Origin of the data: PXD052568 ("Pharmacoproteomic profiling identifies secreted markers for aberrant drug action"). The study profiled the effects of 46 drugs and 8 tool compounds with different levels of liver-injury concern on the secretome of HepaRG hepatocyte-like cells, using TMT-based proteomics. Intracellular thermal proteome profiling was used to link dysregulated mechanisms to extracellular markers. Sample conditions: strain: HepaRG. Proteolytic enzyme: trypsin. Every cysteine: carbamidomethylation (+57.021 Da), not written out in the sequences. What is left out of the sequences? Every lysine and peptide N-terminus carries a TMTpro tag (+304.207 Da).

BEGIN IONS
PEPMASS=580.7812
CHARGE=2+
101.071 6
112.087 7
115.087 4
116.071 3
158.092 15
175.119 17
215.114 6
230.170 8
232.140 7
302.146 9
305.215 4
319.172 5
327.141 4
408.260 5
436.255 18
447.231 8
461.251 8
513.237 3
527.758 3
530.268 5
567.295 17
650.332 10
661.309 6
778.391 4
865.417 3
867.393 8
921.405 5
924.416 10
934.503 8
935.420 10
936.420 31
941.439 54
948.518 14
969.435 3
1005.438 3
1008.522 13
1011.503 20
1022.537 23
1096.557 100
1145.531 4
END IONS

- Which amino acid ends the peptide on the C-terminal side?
  R (arginine).

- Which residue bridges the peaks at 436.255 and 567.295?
  The gap is 131.040, which matches methionine (M), residue mass 131.040.

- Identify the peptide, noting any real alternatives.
  MMM[+15.9949]QSGR (prob. 95%)

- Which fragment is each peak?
  imm(Q) at 101.071, imm(R-NH3) at 112.087, y1-NH3 at 158.092, y1 at 175.119, y2-NH3 at 215.114, y2 at 232.140, y3-NH3 at 302.146, tag ion at 305.215, y3 at 319.172, a1 at 408.260, b1 at 436.255, y4 at 447.231, y5-CH4SO at 530.268, b2 at 567.295, b3-CH4SO at 650.332, y6-CH4SO at 661.309, b4-CH4SO at 778.391, b5-CH4SO at 865.417

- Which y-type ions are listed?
  y1, y2, y3 and y4.